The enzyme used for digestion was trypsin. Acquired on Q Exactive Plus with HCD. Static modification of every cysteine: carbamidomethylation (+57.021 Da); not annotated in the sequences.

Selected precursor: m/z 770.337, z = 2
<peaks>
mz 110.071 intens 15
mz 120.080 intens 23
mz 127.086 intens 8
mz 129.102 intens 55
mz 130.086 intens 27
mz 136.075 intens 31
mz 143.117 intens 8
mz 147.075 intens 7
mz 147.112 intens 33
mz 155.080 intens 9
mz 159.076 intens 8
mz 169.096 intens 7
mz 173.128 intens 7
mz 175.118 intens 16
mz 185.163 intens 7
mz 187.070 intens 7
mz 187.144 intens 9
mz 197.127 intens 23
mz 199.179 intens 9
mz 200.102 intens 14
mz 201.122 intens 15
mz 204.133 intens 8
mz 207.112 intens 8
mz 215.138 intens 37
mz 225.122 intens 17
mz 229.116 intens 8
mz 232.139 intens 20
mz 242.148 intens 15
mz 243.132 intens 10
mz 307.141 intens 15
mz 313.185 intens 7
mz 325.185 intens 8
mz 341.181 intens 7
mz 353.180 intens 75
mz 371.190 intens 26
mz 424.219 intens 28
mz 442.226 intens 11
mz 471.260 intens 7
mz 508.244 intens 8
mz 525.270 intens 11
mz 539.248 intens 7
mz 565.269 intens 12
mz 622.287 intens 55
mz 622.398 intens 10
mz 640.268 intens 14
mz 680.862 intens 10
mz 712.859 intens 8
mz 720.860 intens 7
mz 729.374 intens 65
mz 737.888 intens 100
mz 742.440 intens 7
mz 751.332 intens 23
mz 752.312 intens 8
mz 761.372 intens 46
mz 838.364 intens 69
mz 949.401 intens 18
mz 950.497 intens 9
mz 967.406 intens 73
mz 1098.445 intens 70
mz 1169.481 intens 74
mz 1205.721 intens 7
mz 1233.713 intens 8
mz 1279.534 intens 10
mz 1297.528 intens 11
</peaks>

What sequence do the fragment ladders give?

At charge 2+, a precursor m/z of 770.337 gives a neutral mass of 1538.659 Da.

The y ladder begins at 19.018 (water plus a proton) and is read from the C-terminus:
y1 175.118: +156.100 = R
y2 232.139: +57.021 = G
y4 508.244: +276.105 = perhaps E + F (order unknown)
y5 565.269: +57.025 = G
y6 622.287: +57.018 = G
y7 751.332: +129.045 = E
y8 838.364: +87.032 = S
y9 967.406: +129.042 = E
y10 1098.445: +131.039 = M
y11 1169.481: +71.036 = A
From the end of the y ladder to the whole peptide (MH+): 370.19 = a gap, not read here

b ladder, read from the N-terminal end, beginning with a proton (1.007):
b2 243.132: +242.125 = perhaps E + L/I, or K + N (order unknown)
b3 371.190: +128.058 = Q
b4 442.226: +71.036 = A

Result: [gap 242.125]QAMESEGG[gap 276.105]GR, incomplete where a mass is shown.

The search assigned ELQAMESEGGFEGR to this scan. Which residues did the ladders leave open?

242.125: EL, 242.127 by calculation
276.105: FE, 276.111 by calculation
Its calculated mass is 1538.667 Da, and the precursor gives 1538.659.

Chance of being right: 0.99
Annotation: 175.12 [y1], 232.14 [y2], 508.24 [y4], 565.27 [y5], 622.29 [y6], 751.33 [y7], 838.36 [y8], 967.41 [y9], 1098.45 [y10], 1169.48 [y11], 243.13 [b2], 371.19 [b3], 442.23 [b4], 949.40 [y9-18], 1279.53 [y12-18], 640.27 [y12-18^2+], 225.12 [b2-18], 353.18 [b3-18], 424.22 [b4-18], 215.14 [a2], 159.08 [internal-EG-28], 187.07 [internal-EG], 200.10 [internal-QA], 242.15 [internal-LQ], 313.19 [internal-LQA], 120.08 [imm F]